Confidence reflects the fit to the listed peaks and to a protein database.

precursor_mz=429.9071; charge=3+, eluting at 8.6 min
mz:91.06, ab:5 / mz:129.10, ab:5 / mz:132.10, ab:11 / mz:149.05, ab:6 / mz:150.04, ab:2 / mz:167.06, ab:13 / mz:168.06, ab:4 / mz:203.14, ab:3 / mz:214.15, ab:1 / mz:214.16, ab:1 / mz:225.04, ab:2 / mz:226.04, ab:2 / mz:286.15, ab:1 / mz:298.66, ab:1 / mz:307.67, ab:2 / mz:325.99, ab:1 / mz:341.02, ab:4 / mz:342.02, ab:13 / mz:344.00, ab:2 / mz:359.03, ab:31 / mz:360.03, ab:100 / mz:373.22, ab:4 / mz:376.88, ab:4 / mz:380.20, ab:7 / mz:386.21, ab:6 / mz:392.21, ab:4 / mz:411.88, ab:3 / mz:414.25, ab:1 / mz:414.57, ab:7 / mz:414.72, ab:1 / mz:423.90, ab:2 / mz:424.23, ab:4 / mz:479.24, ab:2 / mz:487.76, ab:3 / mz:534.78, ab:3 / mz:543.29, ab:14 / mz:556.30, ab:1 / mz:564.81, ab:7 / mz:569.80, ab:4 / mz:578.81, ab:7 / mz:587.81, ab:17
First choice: REKEEREKAL
Confidence: 0.99
PTMs: none
Molecular formula: C53H94N18O19
Precursor error: +4.0 ppm
Matched intensity: 18%
Backbone bonds with an ion: 7 of 9
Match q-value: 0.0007
Taxon: Homo sapiens
Neutral mass: 1286.699 Da
Annotated peaks: [(543.29, "b4"), (132.10, "y1"), (578.81, "b9++"), (373.22, "y6++"), (424.23, "precursor-NH3+++"), (569.80, "b9-H2O++"), (203.14, "y2"), (534.78, "b8-NH3++"), (423.90, "precursor-H2O+++"), (479.24, "b7++"), (414.25, "b3"), (414.72, "b6++"), (286.15, "b2")]

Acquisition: The sample was prepared from Homo sapiens. The sample: strain: HAP1; material: cultured cells; extract: HLA class I immunopeptides (W6/32 immunoprecipitation). The peptides were not produced by a protease digestion step. Run on Q Exactive HF, fragmented with HCD.